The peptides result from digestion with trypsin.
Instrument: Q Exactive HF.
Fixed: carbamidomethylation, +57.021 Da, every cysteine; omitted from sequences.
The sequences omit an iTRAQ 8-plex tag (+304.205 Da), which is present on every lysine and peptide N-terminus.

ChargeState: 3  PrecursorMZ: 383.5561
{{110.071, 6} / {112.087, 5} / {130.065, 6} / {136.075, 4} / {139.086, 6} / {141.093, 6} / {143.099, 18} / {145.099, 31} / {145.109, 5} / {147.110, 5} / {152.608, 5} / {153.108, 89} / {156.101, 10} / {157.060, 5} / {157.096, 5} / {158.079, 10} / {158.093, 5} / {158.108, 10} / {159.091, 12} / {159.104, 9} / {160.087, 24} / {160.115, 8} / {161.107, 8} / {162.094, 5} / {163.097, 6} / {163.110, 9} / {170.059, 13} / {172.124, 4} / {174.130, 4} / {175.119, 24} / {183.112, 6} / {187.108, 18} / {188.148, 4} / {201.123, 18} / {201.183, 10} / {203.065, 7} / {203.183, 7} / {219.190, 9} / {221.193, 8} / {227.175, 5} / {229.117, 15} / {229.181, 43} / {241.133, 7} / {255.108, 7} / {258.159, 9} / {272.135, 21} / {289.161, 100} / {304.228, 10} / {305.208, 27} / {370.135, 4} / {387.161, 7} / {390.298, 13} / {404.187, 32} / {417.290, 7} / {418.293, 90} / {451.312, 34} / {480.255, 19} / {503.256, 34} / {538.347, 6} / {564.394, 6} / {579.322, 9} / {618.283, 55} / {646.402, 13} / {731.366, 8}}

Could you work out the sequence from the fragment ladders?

Since the precursor at m/z 383.5561 has charge 3+, its neutral mass is 1147.646 Da.

In the y series, reading runs from the C-terminus and begins at water plus a proton (19.018):
y1 175.119: +156.101 = R
y2 289.161: +114.042 = N
y3 404.187: +115.026 = D
y4 503.256: +99.069 = V
y5 618.283: +115.027 = D
y6 731.366: +113.083 = L/I
Intact peptide (MH+) less the final y ion: 417.29 = L/I with the terminal +304.21

b series, read from the N-terminus, starting from a proton (1.007):
b1 418.293: +417.286 = L/I with the terminal +304.21
b3 646.402: +228.109 = perhaps D + L/I, or E + V, or M + P (order unknown)

LLDVDNR matches; calculated mass 1147.650 Da. Telling L from I takes more than these masses.

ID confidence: 99%
Peaks accounted for: {"289.161": "y2", "418.293": "b1", "618.283": "y5", "503.256": "y4", "404.187": "y3", "175.119": "y1", "272.135": "y2-NH3", "646.402": "b3", "390.298": "a1", "731.366": "y6", "387.161": "y3-NH3", "112.087": "imm(R-NH3)", "158.093": "y1-NH3"}